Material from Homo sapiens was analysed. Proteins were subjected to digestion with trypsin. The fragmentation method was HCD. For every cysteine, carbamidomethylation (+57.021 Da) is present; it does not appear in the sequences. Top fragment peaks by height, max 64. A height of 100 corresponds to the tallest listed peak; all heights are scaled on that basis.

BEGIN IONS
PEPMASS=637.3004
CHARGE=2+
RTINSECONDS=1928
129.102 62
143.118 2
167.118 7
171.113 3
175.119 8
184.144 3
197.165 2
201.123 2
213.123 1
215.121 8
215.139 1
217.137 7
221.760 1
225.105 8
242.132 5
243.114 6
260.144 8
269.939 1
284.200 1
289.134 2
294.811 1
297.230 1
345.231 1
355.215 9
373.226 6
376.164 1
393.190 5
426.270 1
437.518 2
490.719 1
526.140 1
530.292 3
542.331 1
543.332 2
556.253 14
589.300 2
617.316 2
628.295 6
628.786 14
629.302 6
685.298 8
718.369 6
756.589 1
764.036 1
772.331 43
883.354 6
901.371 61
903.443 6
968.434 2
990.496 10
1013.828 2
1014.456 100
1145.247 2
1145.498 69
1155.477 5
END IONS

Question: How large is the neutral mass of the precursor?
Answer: Evaluating 2 × (m/z − 1.00728) gives 1272.586 Da.

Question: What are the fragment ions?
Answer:
175.119 → y_1
242.132 → b_2-18
243.114 → b_2-17
260.144 → b_2
289.134 → y_2-17
345.231 → a_3
355.215 → b_3-18
373.226 → b_3
376.164 → y_3-17
393.190 → y_3
556.253 → y_4
589.300 → b_5
628.295 → precursor-18^2+
628.786 → precursor-17^2+
685.298 → y_5
772.331 → y_6
883.354 → y_7-18
901.371 → y_7
968.434 → b_8
1014.456 → y_8
1145.498 → y_9

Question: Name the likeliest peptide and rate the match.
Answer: {"KMIESEYSMR": "99%"}

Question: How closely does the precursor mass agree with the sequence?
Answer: By calculation the m/z is 637.2994, which means an error of +1.6 ppm.

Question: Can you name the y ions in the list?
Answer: y1, y3, y4, y5, y6, y7, y8 and y9.